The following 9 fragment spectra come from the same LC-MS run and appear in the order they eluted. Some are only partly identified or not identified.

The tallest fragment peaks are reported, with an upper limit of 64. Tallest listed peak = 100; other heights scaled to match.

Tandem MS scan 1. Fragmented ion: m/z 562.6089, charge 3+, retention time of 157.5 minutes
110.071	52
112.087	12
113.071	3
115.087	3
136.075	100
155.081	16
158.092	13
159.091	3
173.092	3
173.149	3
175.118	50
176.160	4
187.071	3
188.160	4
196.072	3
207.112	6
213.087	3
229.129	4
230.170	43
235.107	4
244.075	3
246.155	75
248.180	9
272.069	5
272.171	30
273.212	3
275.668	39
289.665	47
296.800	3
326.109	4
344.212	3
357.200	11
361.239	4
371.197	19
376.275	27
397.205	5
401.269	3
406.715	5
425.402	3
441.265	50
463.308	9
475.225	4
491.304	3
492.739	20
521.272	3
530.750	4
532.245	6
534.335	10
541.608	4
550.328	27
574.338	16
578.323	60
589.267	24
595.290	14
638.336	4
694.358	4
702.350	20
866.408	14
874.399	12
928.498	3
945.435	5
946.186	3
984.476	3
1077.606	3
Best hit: [TMT6plex]-PGGHYAGDLGGGGDAR
Reliability: almost certain
Peak labels: 110.07 = Imm-H | 112.09 = Imm-R-NH3 | 136.08 = Imm-Y | 158.09 = y1-NH3 | 175.12 = y1 | 187.07 = DA internal | 207.11 = YA-CO internal | 229.13 = y2-NH3 | 230.17 = tag ion | 235.11 = YA internal | 246.16 = y2 | 289.67 = b4²⁺ | 371.20 = b5²⁺ | 406.72 = b6²⁺ | 441.27 = b3 | 475.23 = y5 | 492.74 = b8²⁺ | 532.25 = y6 | 550.33 = a4 | 578.32 = b4 | 589.27 = y7 | 702.35 = y8 | 874.40 = y10 | 945.44 = y11 | 984.48 = b8

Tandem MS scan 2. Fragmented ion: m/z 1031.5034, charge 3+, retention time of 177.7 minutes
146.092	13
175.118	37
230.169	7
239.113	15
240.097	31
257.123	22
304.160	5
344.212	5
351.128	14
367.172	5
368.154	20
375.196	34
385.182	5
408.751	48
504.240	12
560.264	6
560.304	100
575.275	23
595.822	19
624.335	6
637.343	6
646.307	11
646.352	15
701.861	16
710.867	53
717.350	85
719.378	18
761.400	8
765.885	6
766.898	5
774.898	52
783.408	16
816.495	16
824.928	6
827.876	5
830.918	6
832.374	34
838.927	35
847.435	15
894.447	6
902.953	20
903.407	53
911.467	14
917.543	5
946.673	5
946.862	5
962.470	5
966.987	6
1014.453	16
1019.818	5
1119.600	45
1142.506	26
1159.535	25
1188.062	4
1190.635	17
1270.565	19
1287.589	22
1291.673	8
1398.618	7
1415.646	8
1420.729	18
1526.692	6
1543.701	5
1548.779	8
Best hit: [TMT6plex]-NK[TMT6plex]DTSDATEQQQQQQADAAAEAER as its M+1 isotope
Reliability: almost certain
Peak labels: 175.12 = y1 | 230.17 = tag ion | 257.12 = QQ internal | 304.16 = y2 | 344.21 = b1 | 375.20 = y3 | 385.18 = QQQ internal | 408.75 = b3²⁺ | 504.24 = y4 | 560.30 = b6²⁺ | 575.28 = y5 | 595.82 = b7²⁺ | 637.34 = b8-H2O²⁺ | 646.31 = y6 | 646.35 = b8²⁺ | 701.86 = b9-H2O²⁺ | 710.87 = b9²⁺ | 717.35 = y7 | 765.89 = b10-H2O²⁺ | 774.90 = b10²⁺ | 816.50 = b3 | 827.88 = y15-NH3²⁺ | 832.37 = y8 | 838.93 = b11²⁺ | 894.45 = b12-NH3²⁺ | 902.95 = b12²⁺ | 903.41 = y9 | 917.54 = b4 | 966.99 = b13²⁺ | 1014.45 = y10-NH3 | 1119.60 = b6 | 1142.51 = y11-NH3 | 1159.54 = y11 | 1188.06 = b17²⁺ | 1190.64 = b7 | 1270.57 = y12-NH3 | 1287.59 = y12 | 1291.67 = b8 | 1398.62 = y13-NH3 | 1415.65 = y13 | 1420.73 = b9 | 1526.69 = y14-NH3 | 1543.70 = y14 | 1548.78 = b10

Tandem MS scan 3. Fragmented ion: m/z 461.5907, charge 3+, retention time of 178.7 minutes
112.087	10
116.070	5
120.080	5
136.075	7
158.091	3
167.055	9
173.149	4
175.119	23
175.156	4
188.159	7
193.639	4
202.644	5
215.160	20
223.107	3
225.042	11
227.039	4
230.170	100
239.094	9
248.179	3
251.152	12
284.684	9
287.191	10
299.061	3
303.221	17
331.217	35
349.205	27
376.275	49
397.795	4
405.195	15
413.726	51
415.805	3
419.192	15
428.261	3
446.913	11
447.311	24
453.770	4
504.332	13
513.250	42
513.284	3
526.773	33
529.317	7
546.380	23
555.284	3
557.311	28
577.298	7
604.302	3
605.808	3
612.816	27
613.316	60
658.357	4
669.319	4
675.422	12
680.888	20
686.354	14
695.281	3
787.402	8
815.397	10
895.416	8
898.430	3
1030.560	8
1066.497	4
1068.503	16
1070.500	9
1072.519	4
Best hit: [TMT6plex]-TPEEEVAK[TMT6plex] plus a sodium ion in place of a proton (+21.982 Da), site not determined
Reliability: highly likely
Peak labels: 230.17 = tag ion | 303.22 = a1 | 331.22 = b1 | 349.21 = y4²⁺ | 376.28 = y1 | 413.73 = y5²⁺ | 447.31 = y2 | 526.77 = y7²⁺ | 529.32 = a3 | 546.38 = y3 | 557.31 = b3 | 658.36 = a4 | 686.35 = b4

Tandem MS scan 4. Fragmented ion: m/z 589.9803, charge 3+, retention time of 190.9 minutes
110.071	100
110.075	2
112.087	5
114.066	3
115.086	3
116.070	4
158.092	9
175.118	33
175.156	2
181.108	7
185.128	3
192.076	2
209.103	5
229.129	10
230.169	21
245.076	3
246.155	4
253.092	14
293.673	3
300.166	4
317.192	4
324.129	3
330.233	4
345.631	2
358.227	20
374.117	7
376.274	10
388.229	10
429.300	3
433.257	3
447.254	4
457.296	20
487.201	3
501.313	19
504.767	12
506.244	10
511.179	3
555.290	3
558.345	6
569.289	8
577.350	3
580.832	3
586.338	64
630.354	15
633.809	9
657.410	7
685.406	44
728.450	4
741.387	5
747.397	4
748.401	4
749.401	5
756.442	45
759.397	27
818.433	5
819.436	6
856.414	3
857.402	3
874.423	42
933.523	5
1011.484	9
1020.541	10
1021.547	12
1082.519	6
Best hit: [TMT6plex]-QVEVAHDEELAAAR as its M+1 isotope
Reliability: almost certain
Peak labels: 110.07 = Imm-H | 112.09 = Imm-R-NH3 | 158.09 = y1-NH3 | 175.12 = y1 | 181.11 = AH-CO internal | 185.13 = LA internal | 209.10 = AH internal | 229.13 = y2-NH3 | 230.17 = tag ion | 245.08 = DE internal | 246.16 = y2 | 253.09 = HD internal | 300.17 = y3-NH3 | 317.19 = y3 | 324.13 = AHD internal | 330.23 = a1 | 358.23 = b1 | 374.12 = DEE internal | 388.23 = y4 | 429.30 = a2 | 447.25 = b6²⁺ | 457.30 = b2 | 487.20 = DEEL internal | 501.31 = y5 | 504.77 = b7²⁺ | 506.24 = y9²⁺ | 511.18 = HDEE internal | 558.35 = a3 | 569.29 = b8²⁺ | 586.34 = b3 | 630.35 = y6 | 633.81 = b9²⁺ | 657.41 = a4 | 685.41 = b4 | 728.45 = a5 | 741.39 = y7-H2O | 756.44 = b5 | 759.40 = y7 | 856.41 = y8-H2O | 857.40 = y8-NH3 | 874.42 = y8 | 1011.48 = y9 | 1082.52 = y10

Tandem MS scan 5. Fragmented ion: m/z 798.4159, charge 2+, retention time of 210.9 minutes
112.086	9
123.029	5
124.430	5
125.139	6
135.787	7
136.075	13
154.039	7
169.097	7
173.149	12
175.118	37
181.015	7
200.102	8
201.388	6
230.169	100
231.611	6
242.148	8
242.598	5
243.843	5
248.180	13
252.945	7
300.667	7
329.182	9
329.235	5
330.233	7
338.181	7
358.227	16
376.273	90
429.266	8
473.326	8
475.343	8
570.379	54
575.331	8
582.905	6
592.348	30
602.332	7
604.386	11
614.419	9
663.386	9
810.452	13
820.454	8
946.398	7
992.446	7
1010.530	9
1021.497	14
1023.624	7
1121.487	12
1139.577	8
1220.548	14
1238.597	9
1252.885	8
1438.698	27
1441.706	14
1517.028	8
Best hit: [TMT6plex]-QAEW[Dioxidation]SEEVK[TMT6plex]
Reliability: highly likely
Peak labels: 230.17 = tag ion | 330.23 = a1 | 358.23 = b1 | 376.27 = y1 | 429.27 = b2 | 475.34 = y2 | 604.39 = y3 | 820.45 = y5 | 992.45 = b6 | 1021.50 = y6-NH3 | 1121.49 = b7 | 1220.55 = b8 | 1238.60 = y8

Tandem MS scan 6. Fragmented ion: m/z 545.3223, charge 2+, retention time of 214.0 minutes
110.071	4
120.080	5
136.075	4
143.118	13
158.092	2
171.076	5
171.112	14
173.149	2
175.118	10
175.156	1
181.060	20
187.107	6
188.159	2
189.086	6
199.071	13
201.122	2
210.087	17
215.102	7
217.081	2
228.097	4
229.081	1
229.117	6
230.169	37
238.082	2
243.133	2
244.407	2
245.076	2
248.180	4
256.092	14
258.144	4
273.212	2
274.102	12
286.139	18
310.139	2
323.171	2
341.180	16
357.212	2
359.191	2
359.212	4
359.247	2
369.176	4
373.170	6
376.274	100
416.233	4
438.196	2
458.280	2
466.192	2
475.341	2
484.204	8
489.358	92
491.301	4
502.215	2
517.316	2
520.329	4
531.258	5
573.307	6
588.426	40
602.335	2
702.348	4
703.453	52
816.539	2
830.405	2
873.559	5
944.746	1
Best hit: ESGLDVIK[TMT6plex]
Reliability: almost certain
Peak labels: 143.12 = GL-CO internal | 171.11 = GL internal | 187.11 = DV-CO internal | 189.09 = a2 | 199.07 = b2-H2O | 201.12 = LD-CO internal | 215.10 = DV internal | 217.08 = b2 | 229.12 = LD internal | 230.17 = tag ion | 256.09 = b3-H2O | 258.14 = SGL internal | 274.10 = b3 | 286.14 = GLD internal | 359.25 = y1-NH3 | 369.18 = b4-H2O | 373.17 = SGLD internal | 376.27 = y1 | 484.20 = b5-H2O | 489.36 = y2 | 502.22 = b5 | 588.43 = y3 | 703.45 = y4 | 816.54 = y5 | 873.56 = y6

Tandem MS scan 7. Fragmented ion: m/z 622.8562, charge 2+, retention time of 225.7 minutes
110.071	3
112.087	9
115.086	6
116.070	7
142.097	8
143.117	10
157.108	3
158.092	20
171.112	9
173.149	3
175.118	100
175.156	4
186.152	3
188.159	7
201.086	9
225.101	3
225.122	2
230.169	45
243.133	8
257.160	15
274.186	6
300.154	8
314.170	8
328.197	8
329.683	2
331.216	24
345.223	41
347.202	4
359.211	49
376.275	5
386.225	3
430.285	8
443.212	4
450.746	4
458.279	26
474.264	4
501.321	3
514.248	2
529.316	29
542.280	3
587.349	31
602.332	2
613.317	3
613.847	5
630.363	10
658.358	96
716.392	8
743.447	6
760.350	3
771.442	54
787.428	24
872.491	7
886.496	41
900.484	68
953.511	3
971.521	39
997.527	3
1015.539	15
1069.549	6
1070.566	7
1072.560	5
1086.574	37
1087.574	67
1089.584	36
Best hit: [TMT6plex]-EVAQ[Deamidated]LEAVR
Reliability: almost certain
Peak labels: 112.09 = Imm-R-NH3 | 143.12 = VA-CO internal | 157.11 = y1-H2O | 158.09 = y1-NH3 | 171.11 = VA internal | 175.12 = y1 | 201.09 = AQ[Deamidated] internal | 230.17 = tag ion | 243.13 = Q[Deamidated]L internal | 257.16 = y2-NH3 | 274.19 = y2 | 300.15 = VAQ[Deamidated] internal | 314.17 = AQ[Deamidated]L internal | 328.20 = y3-NH3 | 331.22 = a1 | 345.22 = y3 | 359.21 = b1 | 430.29 = a2 | 443.21 = AQ[Deamidated]LE internal | 458.28 = b2 | 474.26 = y4 | 501.32 = a3 | 529.32 = b3 | 587.35 = y5 | 613.85 = precursor-H2O²⁺ | 630.36 = a4 | 658.36 = b4 | 716.39 = y6 | 743.45 = a5 | 771.44 = b5 | 787.43 = y7 | 872.49 = a6 | 886.50 = y8 | 900.48 = b6 | 953.51 = b7-H2O | 971.52 = b7

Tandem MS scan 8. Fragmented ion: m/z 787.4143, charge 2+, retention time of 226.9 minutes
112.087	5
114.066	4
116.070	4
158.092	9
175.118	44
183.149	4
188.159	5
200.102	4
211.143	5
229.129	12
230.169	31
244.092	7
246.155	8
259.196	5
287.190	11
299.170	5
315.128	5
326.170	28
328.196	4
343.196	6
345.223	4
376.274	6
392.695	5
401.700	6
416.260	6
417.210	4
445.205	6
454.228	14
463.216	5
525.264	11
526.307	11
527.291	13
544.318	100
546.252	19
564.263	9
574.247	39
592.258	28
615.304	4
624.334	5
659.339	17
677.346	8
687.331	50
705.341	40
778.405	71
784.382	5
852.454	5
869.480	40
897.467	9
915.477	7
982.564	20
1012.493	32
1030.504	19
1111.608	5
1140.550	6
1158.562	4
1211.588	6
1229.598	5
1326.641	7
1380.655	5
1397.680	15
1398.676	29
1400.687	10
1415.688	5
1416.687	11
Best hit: unassigned

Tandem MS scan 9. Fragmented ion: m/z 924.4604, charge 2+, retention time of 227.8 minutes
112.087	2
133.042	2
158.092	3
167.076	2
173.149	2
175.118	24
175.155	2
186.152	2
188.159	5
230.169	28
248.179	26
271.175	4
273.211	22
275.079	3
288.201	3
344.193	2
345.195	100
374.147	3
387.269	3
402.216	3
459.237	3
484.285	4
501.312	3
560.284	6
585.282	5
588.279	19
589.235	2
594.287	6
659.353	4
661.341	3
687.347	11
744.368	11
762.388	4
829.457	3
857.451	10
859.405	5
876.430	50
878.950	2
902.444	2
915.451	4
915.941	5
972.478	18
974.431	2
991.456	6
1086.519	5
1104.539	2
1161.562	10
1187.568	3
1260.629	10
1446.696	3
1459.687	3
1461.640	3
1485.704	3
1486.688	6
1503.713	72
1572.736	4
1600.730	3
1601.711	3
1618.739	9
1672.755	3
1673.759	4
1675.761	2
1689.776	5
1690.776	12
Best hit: [TMT6plex]-N[Deamidated]GGEVGLDNTC[Carbamidomethyl]NVLR
Reliability: almost certain
Peak labels: 112.09 = Imm-R-NH3 | 133.04 = Imm-C(cam) | 158.09 = y1-NH3 | 175.12 = y1 | 230.17 = tag ion | 271.18 = y2-NH3 | 275.08 = C[Carbamidomethyl]N internal | 288.20 = y2 | 345.20 = b1 | 374.15 = C[Carbamidomethyl]NV internal | 387.27 = y3 | 402.22 = b2 | 459.24 = b3 | 484.29 = y4-NH3 | 501.31 = y4 | 560.28 = a4 | 588.28 = b4 | 659.35 = a5 | 661.34 = y5 | 687.35 = b5 | 744.37 = b6 | 762.39 = y6 | 829.46 = a7 | 857.45 = b7 | 859.41 = y7-NH3 | 876.43 = y7 | 915.45 = precursor-H2O²⁺ | 915.94 = precursor-NH3²⁺ | 972.48 = b8 | 974.43 = y8-NH3 | 991.46 = y8 | 1086.52 = b9 | 1104.54 = y9 | 1161.56 = y10 | 1187.57 = b10 | 1260.63 = y11 | 1446.70 = y13 | 1461.64 = b12 | 1485.70 = y14-H2O | 1486.69 = y14-NH3 | 1503.71 = y14

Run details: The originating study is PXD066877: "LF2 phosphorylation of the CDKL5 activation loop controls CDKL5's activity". The sample was taken from Chlamydomonas reinhardtii. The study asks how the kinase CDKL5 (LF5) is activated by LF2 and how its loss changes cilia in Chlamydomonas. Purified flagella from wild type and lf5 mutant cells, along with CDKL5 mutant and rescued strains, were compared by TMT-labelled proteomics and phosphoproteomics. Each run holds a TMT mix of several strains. Sample details: method: TMT 6-plex, Q Exactive Plus. The protease here was trypsin. Precursor fragmentation: HCD.